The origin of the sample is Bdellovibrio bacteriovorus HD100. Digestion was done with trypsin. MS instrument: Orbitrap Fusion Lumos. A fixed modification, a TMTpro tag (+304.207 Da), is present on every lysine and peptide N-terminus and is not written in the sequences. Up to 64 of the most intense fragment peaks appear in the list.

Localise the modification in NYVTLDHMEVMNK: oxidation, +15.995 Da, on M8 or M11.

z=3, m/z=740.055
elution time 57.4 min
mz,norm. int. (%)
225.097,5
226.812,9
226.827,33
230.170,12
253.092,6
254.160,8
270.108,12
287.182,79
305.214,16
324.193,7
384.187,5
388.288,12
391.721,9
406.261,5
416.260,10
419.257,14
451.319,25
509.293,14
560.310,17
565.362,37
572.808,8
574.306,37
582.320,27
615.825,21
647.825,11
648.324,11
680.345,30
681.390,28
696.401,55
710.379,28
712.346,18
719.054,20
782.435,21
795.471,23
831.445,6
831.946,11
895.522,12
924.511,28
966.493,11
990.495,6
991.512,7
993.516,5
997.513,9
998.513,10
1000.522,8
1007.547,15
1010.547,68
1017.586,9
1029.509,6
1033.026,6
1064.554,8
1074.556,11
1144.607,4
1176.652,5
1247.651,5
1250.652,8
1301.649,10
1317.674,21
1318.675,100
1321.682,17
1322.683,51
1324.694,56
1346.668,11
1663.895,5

Judged by y3 at 696.401, y4 at 795.471 and y5 at 924.511, the fit is to M8 and not to M11. The modification is on M8: NYVTLDHM[Oxidation]EVMNK.

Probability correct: 99%
Peak annotations:
* 451.32 = y1
* 565.36 = y2
* 696.40 = y3
* 795.47 = y4
* 924.51 = y5
* 419.26 = b1
* 582.32 = b2
* 681.39 = b3
* 782.44 = b4
* 895.52 = b5
* 1010.55 = b6
* 574.31 = b7++
* 647.83 = b8++
* 712.35 = b9++
* 1007.55 = y6-CH4SO
* 1144.61 = y7-CH4SO
* 993.52 = b6-NH3
* 305.21 = cleaved tag
* 648.32 = b8++ isotope